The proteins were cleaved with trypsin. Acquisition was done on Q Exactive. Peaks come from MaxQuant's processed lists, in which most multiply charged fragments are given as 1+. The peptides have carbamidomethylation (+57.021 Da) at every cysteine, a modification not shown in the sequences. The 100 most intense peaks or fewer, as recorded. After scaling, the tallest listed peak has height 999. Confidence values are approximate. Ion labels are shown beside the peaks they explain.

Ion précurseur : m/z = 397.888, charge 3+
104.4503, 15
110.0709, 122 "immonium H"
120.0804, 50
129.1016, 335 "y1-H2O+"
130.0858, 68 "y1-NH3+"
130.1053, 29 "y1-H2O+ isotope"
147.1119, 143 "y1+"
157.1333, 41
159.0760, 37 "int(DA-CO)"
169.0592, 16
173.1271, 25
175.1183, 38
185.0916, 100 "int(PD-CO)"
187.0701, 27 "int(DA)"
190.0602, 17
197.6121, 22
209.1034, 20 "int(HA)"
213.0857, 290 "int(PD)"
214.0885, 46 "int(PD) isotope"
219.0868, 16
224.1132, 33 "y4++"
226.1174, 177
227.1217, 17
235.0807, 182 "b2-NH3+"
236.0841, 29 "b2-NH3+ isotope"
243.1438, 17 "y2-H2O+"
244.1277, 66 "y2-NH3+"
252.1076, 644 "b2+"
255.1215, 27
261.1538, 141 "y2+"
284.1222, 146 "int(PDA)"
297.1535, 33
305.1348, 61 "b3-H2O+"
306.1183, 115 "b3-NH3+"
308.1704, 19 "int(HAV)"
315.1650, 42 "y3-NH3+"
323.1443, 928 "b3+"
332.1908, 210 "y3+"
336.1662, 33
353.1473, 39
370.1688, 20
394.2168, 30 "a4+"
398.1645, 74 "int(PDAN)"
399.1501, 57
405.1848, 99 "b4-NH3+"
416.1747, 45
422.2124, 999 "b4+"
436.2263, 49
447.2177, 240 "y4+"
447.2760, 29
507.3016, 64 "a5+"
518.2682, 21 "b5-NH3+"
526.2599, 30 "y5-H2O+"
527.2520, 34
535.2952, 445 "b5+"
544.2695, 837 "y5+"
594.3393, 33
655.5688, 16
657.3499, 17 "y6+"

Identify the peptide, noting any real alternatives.
NHAVILPDANK
Confidence: secure, 99%
Also possible: none

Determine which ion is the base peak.
m/z: 422.2124 | Ion: b4+ | Description: the first 4 residues (NHAV), charge 1+